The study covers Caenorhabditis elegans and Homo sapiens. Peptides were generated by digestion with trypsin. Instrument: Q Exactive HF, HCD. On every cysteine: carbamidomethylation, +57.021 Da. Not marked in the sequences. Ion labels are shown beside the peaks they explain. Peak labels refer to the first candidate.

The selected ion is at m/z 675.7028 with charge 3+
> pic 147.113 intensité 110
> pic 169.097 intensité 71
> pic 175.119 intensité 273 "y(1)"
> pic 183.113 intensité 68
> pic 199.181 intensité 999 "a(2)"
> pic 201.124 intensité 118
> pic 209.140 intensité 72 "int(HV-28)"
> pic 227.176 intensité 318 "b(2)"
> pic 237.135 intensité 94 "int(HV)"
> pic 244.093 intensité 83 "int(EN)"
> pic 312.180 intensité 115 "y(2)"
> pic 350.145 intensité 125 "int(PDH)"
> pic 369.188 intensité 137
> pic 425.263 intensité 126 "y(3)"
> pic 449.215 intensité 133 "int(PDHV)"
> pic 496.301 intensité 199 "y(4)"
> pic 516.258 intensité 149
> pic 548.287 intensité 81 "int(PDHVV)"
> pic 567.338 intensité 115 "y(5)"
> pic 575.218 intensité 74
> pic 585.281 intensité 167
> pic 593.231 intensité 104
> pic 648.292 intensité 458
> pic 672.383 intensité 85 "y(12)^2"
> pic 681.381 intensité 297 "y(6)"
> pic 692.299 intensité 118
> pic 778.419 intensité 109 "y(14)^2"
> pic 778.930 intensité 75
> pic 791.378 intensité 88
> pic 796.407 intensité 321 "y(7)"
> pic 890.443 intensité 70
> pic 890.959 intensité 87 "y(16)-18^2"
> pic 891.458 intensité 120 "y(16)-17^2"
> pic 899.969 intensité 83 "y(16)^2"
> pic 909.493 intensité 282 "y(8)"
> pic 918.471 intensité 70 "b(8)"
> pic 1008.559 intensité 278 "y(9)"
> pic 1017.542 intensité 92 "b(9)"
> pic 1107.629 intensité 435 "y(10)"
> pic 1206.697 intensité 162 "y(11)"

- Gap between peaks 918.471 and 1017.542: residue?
  The gap comes to 99.071. The residue that fits is valine (V), residue mass 99.068.

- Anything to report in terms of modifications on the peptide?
  No modifications to list.

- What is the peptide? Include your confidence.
  LIENPDHVVVLDNAALHR
Confidence: near certain

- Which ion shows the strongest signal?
  That peak, m/z 199.181, is a(2): the first 2 residues (LI), charge 1+, minus CO.